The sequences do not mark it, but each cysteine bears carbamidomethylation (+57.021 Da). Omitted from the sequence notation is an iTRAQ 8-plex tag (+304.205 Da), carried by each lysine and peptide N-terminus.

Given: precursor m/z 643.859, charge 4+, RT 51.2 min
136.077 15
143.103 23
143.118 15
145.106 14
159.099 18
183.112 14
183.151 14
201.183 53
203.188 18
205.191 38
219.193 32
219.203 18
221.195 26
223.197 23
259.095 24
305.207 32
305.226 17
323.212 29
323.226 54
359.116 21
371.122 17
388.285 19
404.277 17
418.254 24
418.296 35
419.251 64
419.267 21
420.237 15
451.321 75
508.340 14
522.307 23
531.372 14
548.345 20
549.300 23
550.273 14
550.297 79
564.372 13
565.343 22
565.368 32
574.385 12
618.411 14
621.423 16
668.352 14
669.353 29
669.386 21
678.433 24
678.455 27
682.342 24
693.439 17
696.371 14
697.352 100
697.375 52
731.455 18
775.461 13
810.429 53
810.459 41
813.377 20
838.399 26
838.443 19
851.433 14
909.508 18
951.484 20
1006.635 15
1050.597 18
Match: NMFLVGEGDSVITQVLNK
Reliability: secure, 99%
Calculated mass: 2571.4192 Da | Cleavages seen: 9 of 17 | Source protein: PC4 and SFRS1-interacting protein (PSIP1, Q66T72) | Location: 425-442 | Organism: Felis catus | Order not fixed by the main ion series: G6-I12, T13-V15
Peak assignments:
136.077 15 none
143.103 23 none
143.118 15 none
145.106 14 none
159.099 18 none
183.112 14 none
183.151 14 none
201.183 53 none
203.188 18 none
205.191 38 none
219.193 32 none
219.203 18 none
221.195 26 none
223.197 23 none
259.095 24 none
305.207 32 none
305.226 17 none
323.212 29 none
323.226 54 none
359.116 21 none
371.122 17 none
388.285 19 none
404.277 17 none
418.254 24 none
418.296 35 none
419.251 64 b1
419.267 21 none
420.237 15 none
451.321 75 y1
508.340 14 none
522.307 23 a2
531.372 14 none
548.345 20 y2-NH3
549.300 23 none
550.273 14 none
550.297 79 b2
564.372 13 none
565.343 22 none
565.368 32 y2
574.385 12 none
618.411 14 none
621.423 16 none
668.352 14 none
669.353 29 none
669.386 21 a3
678.433 24 none
678.455 27 y3
682.342 24 none
693.439 17 none
696.371 14 none
697.352 100 none
697.375 52 b3
731.455 18 none
775.461 13 none
810.429 53 none
810.459 41 b4
813.377 20 none
838.399 26 none
838.443 19 none
851.433 14 none
909.508 18 b5
951.484 20 none
1006.635 15 y6
1050.597 18 none

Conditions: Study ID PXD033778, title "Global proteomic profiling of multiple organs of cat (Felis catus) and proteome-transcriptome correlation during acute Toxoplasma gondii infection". Sampled organism(s): Felis catus. Sample conditions: time: 7 days post-infection. For digestion, trypsin was used. The experiment used TripleTOF 5600 as its mass spectrometer.